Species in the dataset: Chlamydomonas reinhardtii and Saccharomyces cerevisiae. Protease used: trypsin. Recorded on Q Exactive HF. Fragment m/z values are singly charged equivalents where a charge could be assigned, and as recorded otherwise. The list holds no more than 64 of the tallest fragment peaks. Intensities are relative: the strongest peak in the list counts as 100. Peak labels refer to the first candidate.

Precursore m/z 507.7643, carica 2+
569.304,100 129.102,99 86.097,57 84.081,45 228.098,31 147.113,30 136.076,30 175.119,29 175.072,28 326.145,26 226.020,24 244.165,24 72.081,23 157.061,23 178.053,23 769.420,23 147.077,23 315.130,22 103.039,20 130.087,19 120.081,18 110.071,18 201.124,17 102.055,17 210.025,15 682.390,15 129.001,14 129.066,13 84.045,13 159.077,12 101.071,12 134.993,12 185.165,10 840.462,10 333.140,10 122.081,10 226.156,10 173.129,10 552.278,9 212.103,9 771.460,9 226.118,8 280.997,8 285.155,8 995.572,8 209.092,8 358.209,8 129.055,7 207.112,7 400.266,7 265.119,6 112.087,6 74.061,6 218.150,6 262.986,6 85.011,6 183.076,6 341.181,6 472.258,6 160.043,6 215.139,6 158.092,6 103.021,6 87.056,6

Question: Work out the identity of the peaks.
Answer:
147.113  y1 +K
244.165  y2 +P
358.209  y3 +N
569.304  y5 +PN
285.155  y5^2
682.390  y6 +L
769.420  y7 +S
840.462  y8 +A
175.072  b2 +SS
333.140  b4 +AS
129.102  y1-18
130.087  y1-17
226.156  y2-18
341.181  y3-17
552.278  y5-17
157.061  b2-18
228.098  b3-18
315.130  b4-18
147.077  a2
159.077  internal-SA
173.129  internal-SL-28
201.124  internal-SL
212.103  internal-PN
326.145  internal-PNN
84.081  immonium K-17
86.097  immonium L/I
87.056  immonium N

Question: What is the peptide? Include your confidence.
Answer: SSASLPNNPK
Probability: 99%
Competing matches: n/a

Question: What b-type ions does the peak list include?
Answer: b2 and b4.

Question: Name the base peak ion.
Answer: For m/z 569.304, the assignment is y5: the last 5 residues (PNNPK), charge 1+.

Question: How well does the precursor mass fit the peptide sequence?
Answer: With a calculated m/z of 507.7644, the error comes to -0.1 ppm.